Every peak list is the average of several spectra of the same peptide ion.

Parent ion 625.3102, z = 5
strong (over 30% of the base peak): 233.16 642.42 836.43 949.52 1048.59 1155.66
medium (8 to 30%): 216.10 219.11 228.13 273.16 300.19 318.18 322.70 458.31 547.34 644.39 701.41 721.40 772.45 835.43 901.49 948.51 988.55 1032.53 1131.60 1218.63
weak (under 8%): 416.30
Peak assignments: b3 (318.18); y5 2+ (322.70); y3 (416.30); y4 (547.34); y5 (644.39); y6 (701.41); y7 (772.45); y8 (901.49); y9 (1032.53); y10 (1131.60); y11 (1218.63)
Ranked matches: {"VAFINTGFLDRTGDEMHSVMEAGPMLRK": "high"}
PTMs: none
Molecular formula: C135H216N38O41S3
Calculated monoisotopic mass: 3121.5147 Da
Share of listed intensity explained: 30%
Protein match: Malate synthase G (glcB, P37330)
Organism: Escherichia coli
Order not fixed by the main ion series: V1-F3, I4-H17, L26-K28

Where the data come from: Species of origin: Escherichia coli. Fragmentation type: HCD.